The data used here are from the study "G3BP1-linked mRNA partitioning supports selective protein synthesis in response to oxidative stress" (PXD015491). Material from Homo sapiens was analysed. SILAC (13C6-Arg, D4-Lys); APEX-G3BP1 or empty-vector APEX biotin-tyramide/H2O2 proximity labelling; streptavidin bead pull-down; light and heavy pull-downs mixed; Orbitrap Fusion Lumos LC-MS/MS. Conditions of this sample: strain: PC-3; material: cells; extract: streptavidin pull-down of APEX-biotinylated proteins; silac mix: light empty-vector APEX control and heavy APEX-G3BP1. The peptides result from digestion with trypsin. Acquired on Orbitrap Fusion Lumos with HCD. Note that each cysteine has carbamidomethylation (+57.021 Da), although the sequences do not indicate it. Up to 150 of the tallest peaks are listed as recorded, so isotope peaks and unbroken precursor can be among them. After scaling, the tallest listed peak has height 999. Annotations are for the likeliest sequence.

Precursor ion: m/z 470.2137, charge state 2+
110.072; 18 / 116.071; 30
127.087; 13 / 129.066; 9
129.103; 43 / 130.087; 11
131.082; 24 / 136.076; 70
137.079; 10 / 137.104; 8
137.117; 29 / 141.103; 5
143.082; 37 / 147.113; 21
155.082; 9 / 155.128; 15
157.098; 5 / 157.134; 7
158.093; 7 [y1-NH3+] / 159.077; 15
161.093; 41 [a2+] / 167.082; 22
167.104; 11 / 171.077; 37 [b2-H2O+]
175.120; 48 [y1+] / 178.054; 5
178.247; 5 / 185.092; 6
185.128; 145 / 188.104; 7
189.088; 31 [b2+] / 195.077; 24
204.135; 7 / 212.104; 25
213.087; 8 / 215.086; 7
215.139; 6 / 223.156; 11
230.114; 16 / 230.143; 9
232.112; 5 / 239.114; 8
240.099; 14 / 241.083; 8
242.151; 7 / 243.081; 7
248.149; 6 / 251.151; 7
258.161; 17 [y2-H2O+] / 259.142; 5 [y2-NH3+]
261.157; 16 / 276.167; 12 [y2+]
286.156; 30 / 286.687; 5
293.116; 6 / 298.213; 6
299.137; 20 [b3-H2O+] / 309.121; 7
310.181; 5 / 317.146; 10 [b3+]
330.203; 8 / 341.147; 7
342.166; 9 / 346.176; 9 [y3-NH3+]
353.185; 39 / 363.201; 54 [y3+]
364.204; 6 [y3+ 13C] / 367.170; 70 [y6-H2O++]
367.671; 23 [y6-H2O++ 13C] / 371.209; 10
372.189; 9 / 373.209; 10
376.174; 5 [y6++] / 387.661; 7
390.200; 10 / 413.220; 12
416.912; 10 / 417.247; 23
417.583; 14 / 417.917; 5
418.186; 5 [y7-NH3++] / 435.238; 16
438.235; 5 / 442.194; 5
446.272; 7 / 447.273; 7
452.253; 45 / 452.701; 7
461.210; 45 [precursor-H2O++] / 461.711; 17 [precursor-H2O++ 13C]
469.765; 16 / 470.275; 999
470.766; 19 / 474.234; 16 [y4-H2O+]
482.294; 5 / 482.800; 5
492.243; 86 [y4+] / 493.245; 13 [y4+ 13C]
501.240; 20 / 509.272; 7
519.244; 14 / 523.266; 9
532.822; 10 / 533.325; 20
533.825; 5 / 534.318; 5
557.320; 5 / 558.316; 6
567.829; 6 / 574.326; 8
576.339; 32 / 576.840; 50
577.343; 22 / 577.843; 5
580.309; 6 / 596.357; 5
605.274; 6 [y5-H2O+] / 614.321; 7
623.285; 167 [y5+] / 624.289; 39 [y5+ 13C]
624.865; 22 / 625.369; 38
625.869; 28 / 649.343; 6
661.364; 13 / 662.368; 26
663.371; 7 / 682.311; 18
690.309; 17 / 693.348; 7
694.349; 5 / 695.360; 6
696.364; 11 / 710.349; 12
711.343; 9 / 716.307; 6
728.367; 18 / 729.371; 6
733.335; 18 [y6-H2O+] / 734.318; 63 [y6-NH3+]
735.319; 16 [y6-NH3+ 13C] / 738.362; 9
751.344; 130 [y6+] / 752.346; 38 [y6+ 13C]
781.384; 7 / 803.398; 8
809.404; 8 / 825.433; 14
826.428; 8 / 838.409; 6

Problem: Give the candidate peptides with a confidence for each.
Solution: STQMESTR, firm

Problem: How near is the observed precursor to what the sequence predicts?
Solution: Compared with the calculated m/z (470.2136), the error amounts to +0.1 ppm.

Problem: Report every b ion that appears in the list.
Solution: b2 and b3.